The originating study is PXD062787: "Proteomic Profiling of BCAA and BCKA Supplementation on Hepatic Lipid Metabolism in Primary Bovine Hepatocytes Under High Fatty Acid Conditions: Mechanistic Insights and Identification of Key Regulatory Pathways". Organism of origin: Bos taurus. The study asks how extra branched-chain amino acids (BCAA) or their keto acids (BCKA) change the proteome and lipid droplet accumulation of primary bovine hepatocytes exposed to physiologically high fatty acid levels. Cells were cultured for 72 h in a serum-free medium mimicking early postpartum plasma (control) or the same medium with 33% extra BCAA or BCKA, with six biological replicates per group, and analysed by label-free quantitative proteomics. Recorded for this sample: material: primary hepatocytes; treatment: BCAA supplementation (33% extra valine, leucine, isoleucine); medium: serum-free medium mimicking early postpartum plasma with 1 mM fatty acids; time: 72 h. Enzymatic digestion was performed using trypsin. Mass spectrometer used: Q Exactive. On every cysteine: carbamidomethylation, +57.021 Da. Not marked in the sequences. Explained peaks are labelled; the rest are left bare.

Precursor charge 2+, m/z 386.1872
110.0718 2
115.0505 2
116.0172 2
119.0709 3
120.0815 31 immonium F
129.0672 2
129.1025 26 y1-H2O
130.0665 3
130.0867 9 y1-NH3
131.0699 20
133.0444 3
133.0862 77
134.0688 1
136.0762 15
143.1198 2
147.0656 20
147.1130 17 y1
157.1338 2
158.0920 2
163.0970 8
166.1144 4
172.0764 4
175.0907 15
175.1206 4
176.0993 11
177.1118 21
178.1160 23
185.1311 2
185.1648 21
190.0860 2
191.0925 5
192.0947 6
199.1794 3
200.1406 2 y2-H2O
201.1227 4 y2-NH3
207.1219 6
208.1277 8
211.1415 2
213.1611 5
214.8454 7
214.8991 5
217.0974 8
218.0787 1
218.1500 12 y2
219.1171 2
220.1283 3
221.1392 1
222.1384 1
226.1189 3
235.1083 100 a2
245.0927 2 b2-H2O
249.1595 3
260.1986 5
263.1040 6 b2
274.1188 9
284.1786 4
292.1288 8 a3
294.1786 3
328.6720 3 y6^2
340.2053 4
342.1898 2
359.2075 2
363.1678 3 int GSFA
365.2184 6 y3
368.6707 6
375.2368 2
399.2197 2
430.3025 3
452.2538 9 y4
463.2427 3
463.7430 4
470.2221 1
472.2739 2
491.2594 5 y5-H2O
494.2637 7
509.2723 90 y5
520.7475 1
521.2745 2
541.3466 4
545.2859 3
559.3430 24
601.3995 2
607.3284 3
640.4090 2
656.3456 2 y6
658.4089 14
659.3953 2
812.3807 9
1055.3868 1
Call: DFGSFAK
ID confidence: 99%
Intensity explained: 42%; Bonds covered: 6 of 6; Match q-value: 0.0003; Protein: Superoxide dismutase [Mn], mitochondrial (SOD2, P41976); Residues: 124-130; Organism: Bos taurus; Residues the ladder does not order: none